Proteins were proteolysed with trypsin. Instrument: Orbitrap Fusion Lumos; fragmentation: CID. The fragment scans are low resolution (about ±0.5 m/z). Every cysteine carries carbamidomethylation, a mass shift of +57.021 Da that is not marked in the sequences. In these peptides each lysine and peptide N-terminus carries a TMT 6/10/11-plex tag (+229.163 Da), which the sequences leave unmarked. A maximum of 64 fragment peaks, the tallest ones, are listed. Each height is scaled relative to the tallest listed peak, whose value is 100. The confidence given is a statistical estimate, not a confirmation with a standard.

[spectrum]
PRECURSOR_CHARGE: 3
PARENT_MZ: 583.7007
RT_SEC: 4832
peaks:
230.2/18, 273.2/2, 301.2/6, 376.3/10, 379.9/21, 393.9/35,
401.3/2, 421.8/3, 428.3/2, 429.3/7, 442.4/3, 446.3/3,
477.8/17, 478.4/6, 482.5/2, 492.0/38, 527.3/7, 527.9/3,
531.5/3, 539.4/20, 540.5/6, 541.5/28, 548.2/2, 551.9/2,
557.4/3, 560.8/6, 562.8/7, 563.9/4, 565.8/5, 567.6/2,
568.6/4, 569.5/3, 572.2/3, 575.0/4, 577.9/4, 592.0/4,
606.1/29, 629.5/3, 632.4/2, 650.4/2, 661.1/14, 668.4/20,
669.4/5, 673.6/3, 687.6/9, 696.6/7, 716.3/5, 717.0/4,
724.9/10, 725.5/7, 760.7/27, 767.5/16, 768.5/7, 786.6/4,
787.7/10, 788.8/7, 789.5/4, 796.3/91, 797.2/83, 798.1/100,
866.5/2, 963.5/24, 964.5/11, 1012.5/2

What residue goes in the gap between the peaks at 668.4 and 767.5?
For a gap of 99.1, the match is valine (V), with residue mass 99.1.

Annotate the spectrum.
b5++	492.0
b3++	393.9
b7++	606.1
b6++	541.5
y6	963.5
y2	539.4
y3	668.4
y4	767.5
y7++	661.1
y6 isotope	964.5
y8++	724.9
y1	376.3
b8++	687.6
b2	429.3
b1	301.2
y2 isotope	540.5
y3 isotope	669.4
b3	786.6
b4++	442.4
y3-H2O	650.4
y6++	482.5
a1	273.2
y5	866.5
a2	401.3

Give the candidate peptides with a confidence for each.
AQKPVVEYK - 0.99

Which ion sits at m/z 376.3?
m/z: 376.3 | Ion: y1 | Description: the last residue (K), charge 1+